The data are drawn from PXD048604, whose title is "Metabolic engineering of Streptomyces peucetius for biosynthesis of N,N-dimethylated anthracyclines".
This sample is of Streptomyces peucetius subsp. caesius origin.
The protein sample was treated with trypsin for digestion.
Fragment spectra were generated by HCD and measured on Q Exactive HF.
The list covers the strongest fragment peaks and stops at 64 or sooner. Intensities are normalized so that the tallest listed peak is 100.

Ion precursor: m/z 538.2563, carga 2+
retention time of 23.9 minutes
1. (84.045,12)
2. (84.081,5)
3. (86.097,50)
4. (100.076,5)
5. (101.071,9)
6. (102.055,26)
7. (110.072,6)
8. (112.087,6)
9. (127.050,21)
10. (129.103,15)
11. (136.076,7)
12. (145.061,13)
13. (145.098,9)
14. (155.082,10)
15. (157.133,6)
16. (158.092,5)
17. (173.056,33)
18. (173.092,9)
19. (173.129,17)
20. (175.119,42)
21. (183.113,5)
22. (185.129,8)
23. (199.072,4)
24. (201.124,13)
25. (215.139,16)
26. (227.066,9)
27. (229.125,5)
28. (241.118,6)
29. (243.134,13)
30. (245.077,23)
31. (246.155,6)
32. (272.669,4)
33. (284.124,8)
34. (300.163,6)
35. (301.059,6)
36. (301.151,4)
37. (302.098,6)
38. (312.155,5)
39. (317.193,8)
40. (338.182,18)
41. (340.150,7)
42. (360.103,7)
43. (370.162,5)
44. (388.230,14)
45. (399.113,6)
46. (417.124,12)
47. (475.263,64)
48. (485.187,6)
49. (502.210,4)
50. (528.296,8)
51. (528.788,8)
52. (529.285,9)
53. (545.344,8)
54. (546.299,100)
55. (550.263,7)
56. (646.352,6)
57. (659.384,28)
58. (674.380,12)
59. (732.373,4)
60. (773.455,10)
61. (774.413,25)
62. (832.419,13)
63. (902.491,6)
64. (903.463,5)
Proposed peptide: GDEDLASAAAR, almost certain
Modifications: none
Molecular formula: C42H70N14O19
Theoretical neutral mass: 1074.4942 Da
Precursor neutral mass: 1074.498 Da
Marked peaks:
1. (84.045,12) <immonium E-H2O>
2. (84.081,5) <n/a>
3. (86.097,50) <immonium L/I>
4. (100.076,5) <n/a>
5. (101.071,9) <n/a>
6. (102.055,26) <immonium E>
7. (110.072,6) <n/a>
8. (112.087,6) <immonium R-NH3>
9. (127.050,21) <n/a>
10. (129.103,15) <n/a>
11. (136.076,7) <n/a>
12. (145.061,13) <a2>
13. (145.098,9) <n/a>
14. (155.082,10) <n/a>
15. (157.133,6) <int LA-CO>
16. (158.092,5) <y1-NH3>
17. (173.056,33) <b2>
18. (173.092,9) <n/a>
19. (173.129,17) <n/a>
20. (175.119,42) <y1>
21. (183.113,5) <n/a>
22. (185.129,8) <int LA>
23. (199.072,4) <n/a>
24. (201.124,13) <n/a>
25. (215.139,16) <n/a>
26. (227.066,9) <int DE-H2O>
27. (229.125,5) <n/a>
28. (241.118,6) <n/a>
29. (243.134,13) <n/a>
30. (245.077,23) <int DE>
31. (246.155,6) <y2>
32. (272.669,4) <n/a>
33. (284.124,8) <n/a>
34. (300.163,6) <n/a>
35. (301.059,6) <n/a>
36. (301.151,4) <int ASAA>
37. (302.098,6) <b3>
38. (312.155,5) <n/a>
39. (317.193,8) <y3>
40. (338.182,18) <n/a>
41. (340.150,7) <n/a>
42. (360.103,7) <int DED>
43. (370.162,5) <n/a>
44. (388.230,14) <y4>
45. (399.113,6) <b4-H2O>
46. (417.124,12) <b4>
47. (475.263,64) <y5>
48. (485.187,6) <n/a>
49. (502.210,4) <n/a>
50. (528.296,8) <n/a>
51. (528.788,8) <n/a>
52. (529.285,9) <n/a>
53. (545.344,8) <n/a>
54. (546.299,100) <y6>
55. (550.263,7) <n/a>
56. (646.352,6) <n/a>
57. (659.384,28) <y7>
58. (674.380,12) <n/a>
59. (732.373,4) <n/a>
60. (773.455,10) <n/a>
61. (774.413,25) <y8>
62. (832.419,13) <n/a>
63. (902.491,6) <n/a>
64. (903.463,5) <n/a>